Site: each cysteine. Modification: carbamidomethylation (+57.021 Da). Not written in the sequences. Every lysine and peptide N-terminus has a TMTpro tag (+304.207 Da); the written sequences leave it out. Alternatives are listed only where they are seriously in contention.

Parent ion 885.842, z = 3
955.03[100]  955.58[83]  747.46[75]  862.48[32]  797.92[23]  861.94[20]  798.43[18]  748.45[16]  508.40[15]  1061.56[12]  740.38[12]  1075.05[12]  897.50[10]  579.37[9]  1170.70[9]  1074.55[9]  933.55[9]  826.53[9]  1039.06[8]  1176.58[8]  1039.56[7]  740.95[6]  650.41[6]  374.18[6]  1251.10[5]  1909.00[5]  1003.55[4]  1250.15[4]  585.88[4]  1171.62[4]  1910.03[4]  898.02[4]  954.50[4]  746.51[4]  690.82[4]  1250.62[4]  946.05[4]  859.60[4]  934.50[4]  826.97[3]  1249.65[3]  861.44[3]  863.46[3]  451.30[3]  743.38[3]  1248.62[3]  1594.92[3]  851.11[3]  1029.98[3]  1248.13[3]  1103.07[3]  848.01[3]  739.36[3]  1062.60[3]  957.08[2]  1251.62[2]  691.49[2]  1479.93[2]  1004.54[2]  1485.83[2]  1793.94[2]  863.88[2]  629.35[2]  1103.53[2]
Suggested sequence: PARPLPYAPLVDGAADPAAGK
How sure: confident
PTMs: only the fixed ones; Calculated monoisotopic mass: 2654.5041 Da; Matched intensity: 70%; Taxon: Streptomyces formicae; Neutral mass: 2654.504 Da
Peaks accounted for:
955.03[100][b16²⁺]  955.58[83][?]  747.46[75][y5]  862.48[32][y6]  797.92[23][b12²⁺]  861.94[20][b14²⁺]  798.43[18][?]  748.45[16][y5 iso1]  508.40[15][y2]  1061.56[12][y9]  740.38[12][b11²⁺]  1075.05[12][b19²⁺]  897.50[10][b15²⁺]  579.37[9][y3]  1170.70[9][b8]  1074.55[9][?]  933.55[9][y7]  826.53[9][b13²⁺]  1039.06[8][b18²⁺]  1176.58[8][y10]  1039.56[7][?]  740.95[6][?]  650.41[6][y4]  374.18[6][?]  1251.10[5][?]  1909.00[5][b16]  1003.55[4][b17²⁺]  1250.15[4][?]  585.88[4][b8²⁺]  1171.62[4][b8 iso1]  1910.03[4][b16 iso1]  898.02[4][?]  954.50[4][?]  746.51[4][?]  690.82[4][b10²⁺]  1250.62[4][b9-NH3]  946.05[4][b16-H2O²⁺]  859.60[4][?]  934.50[4][y7 iso1]  826.97[3][?]  1249.65[3][b9-H2O]  861.44[3][?]  863.46[3][y6 iso1]  451.30[3][y1]  743.38[3][y13²⁺]  1248.62[3][?]  1594.92[3][b12]  851.11[3][?]  1029.98[3][?]  1248.13[3][?]  1103.07[3][b20²⁺]  848.01[3][?]  739.36[3][?]  1062.60[3][y9 iso1]  957.08[2][?]  1251.62[2][?]  691.49[2][?]  1479.93[2][b11]  1004.54[2][?]  1485.83[2][y13]  1793.94[2][b15]  863.88[2][?]  629.35[2][b3]  1103.53[2][?]

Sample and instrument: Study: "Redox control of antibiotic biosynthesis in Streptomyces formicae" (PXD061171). The sample originates from Streptomyces formicae. Experimental condition: material: whole-cell biomass; medium: SFM agar; time: 5 days growth. The sample was digested using trypsin. Acquisition details: instrument Orbitrap Eclipse, fragmentation CID. Expect fragment mass errors of up to 0.5 m/z.